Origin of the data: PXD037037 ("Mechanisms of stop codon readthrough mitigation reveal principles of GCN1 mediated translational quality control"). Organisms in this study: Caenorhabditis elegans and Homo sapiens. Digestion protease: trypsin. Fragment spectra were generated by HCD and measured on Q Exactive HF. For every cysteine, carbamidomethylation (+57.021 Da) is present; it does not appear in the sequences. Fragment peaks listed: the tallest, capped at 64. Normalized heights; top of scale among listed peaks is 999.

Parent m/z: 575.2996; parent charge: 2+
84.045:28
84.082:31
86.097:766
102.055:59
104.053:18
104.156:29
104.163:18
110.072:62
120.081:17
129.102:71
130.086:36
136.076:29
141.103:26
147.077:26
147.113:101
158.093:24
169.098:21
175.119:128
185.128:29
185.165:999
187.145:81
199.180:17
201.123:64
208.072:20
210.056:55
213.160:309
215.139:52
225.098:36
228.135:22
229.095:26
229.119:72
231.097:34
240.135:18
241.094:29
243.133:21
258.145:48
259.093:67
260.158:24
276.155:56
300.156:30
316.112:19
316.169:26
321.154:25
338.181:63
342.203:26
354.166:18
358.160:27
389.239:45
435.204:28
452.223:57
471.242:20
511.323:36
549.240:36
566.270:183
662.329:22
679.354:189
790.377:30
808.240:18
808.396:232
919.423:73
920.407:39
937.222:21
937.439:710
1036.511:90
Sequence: LVEELNNYR, 0.99
Mods: none
Calculated monoisotopic mass: 1148.5826 Da
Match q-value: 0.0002
Taxon: Caenorhabditis elegans
Observed mass: 1148.585 Da
Order not fixed by the main ion series: none
What each peak is: [(84.045, "immonium E-H2O"), (86.097, "immonium L/I"), (102.055, "immonium E"), (136.076, "immonium Y"), (158.093, "y1-NH3"), (175.119, "y1"), (185.165, "a2"), (201.123, "internal VE-CO"), (213.160, "b2"), (215.139, "internal EL-CO"), (228.135, "internal LN"), (229.095, "internal NN"), (229.119, "internal VE"), (231.097, "internal EE-CO"), (243.133, "internal EL"), (259.093, "internal EE"), (321.154, "y2-NH3"), (338.181, "y2"), (342.203, "b3"), (358.160, "internal VEE"), (435.204, "y3-NH3"), (452.223, "y3"), (471.242, "b4"), (549.240, "y4-NH3"), (566.270, "y4"), (662.329, "y5-NH3"), (679.354, "y5"), (808.396, "y6"), (919.423, "y7-H2O"), (920.407, "y7-NH3"), (937.439, "y7"), (1036.511, "y8")]